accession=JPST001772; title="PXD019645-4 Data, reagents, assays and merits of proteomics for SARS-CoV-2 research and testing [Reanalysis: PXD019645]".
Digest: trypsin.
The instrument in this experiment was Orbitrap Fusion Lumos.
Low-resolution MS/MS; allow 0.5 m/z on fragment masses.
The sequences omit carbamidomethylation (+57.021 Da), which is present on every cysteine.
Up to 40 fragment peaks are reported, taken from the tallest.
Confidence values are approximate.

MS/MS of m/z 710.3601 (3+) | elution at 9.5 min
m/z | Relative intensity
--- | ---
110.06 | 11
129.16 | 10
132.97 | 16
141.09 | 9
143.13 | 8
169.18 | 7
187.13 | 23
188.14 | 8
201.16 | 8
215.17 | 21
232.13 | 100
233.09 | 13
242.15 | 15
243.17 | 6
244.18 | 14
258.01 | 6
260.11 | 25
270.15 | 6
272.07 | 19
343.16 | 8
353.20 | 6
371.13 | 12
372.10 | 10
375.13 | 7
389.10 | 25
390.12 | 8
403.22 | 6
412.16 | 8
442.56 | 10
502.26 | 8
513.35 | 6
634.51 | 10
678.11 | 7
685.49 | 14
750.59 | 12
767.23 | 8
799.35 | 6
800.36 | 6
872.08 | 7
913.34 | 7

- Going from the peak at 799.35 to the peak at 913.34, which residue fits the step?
  Spacing 113.99 -> asparagine (N), residue mass 114.04.

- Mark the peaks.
  502.26: y4+
799.35: y6+ +CH
913.34: y7+ +N
634.51: y11++
750.59: y13++ +MT
260.11: b2+ +CV
129.16: y1-H2O+
242.15: b2-H2O+
132.97: a1+
232.13: a2+
371.13: b3-H2O+ or y3-H2O+
389.10: b3+ or y3+
110.06: imm(H)

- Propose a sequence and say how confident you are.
  CVEAAVMTGLALNCHINKK
Certainty: 0.98
Alternative assignments: none

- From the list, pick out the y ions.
  y4, y6, y7, y11 and y13.

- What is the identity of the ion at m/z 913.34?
  m/z 913.34, ion y7+, the last 7 residues (NCHINKK), charge 1+.

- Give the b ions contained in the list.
  b2.

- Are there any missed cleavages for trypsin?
  Cleavage was missed after K18, for a total of 1.